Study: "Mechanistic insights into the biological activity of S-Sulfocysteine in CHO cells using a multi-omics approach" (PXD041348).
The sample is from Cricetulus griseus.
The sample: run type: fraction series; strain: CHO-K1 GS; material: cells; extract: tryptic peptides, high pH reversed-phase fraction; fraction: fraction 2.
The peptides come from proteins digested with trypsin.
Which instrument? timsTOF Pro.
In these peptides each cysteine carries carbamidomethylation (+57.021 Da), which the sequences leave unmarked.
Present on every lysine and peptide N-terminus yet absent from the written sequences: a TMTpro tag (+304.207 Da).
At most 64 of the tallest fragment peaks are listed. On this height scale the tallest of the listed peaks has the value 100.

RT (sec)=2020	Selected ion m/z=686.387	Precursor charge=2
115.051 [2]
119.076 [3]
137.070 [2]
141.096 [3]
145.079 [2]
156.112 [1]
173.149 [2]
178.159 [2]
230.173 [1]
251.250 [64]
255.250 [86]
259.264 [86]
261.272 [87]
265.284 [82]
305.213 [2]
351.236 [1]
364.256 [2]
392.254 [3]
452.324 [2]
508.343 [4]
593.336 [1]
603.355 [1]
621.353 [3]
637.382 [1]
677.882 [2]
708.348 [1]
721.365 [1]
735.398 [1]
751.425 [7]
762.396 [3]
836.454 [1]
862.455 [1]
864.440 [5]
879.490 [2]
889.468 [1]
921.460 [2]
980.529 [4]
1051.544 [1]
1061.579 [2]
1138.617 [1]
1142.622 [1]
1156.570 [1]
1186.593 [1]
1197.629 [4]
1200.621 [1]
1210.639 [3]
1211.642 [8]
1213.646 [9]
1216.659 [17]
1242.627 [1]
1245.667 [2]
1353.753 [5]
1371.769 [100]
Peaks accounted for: 305.213 whole tag | 364.256 a1 | 392.254 b1 | 508.343 y2 | 621.353 b3 | 637.382 y3 | 677.882 precursor-NH3++ | 735.398 b4 | 751.425 y4 | 862.455 y5-NH3 | 864.440 b5 | 879.490 y5 | 921.460 b6 | 980.529 y6 | 1371.769 precursor
Leading candidate: STQNEGK - very likely, 90%
Modified residues: only the fixed ones
Explained intensity: 22%
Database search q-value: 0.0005
Precursor neutral mass: 1370.759 Da
Order not shown by the fragments: none